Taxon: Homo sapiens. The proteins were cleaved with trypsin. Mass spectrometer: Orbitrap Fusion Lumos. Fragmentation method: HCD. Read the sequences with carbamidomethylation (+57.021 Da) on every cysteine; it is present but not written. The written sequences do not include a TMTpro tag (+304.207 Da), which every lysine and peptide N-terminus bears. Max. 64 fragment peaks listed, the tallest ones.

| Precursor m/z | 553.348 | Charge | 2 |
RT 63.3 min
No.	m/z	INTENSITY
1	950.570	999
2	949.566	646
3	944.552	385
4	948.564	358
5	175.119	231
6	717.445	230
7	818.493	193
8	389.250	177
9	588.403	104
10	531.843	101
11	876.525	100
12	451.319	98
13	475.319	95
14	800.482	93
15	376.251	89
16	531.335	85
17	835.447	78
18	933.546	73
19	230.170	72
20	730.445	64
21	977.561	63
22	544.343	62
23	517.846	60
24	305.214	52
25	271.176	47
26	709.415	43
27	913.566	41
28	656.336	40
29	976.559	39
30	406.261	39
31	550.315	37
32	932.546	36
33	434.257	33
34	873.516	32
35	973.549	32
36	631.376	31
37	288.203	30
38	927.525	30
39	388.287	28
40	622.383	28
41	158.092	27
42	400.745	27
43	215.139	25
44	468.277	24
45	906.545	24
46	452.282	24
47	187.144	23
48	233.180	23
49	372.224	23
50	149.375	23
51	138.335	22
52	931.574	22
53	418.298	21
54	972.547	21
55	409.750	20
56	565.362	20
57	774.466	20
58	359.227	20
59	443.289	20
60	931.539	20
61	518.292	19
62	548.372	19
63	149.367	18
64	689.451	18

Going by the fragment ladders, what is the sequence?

With m/z 553.348 and charge 2+, the precursor has a neutral mass of 1104.681 Da.

For the y series, read from the C-terminus and start from water plus a proton (19.018):
y1 175.119: +156.101 = R
y2 288.203: +113.084 = L/I
y3 389.250: +101.047 = T
y4 518.292: +129.042 = E
y5 631.376: +113.084 = L/I
y6 730.445: +99.069 = V
Delta (MH+ - last y): 375.24 = A with the terminal +304.21

b ladder (N-terminus first), start = proton (1.007):
b1 376.251: +375.244 = A with the terminal +304.21
b2 475.319: +99.068 = V
b3 588.403: +113.084 = L/I
b4 717.445: +129.042 = E
b5 818.493: +101.048 = T
b6 931.574: +113.081 = L/I
Step from the last b ion to MH+ less water: 156.10 = R

Answer: the peptide is AVLETIR, with calculated mass 1104.683 Da. The ladders do not distinguish L from I.

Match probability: 99%
Interpreted peaks: y1-NH3 at 158.09; y1 at 175.12; y2-NH3 at 271.18; y2 at 288.20; tag ion at 305.21; y3-NH3 at 372.22; b1 at 376.25; y3 at 389.25; b2 at 475.32; y4 at 518.29; p-H2O++ at 544.34; b3 at 588.40; y5 at 631.38; a4 at 689.45; b4 at 717.45; y6 at 730.45; b5-H2O at 800.48; b5 at 818.49; b6-H2O at 913.57; b6 at 931.57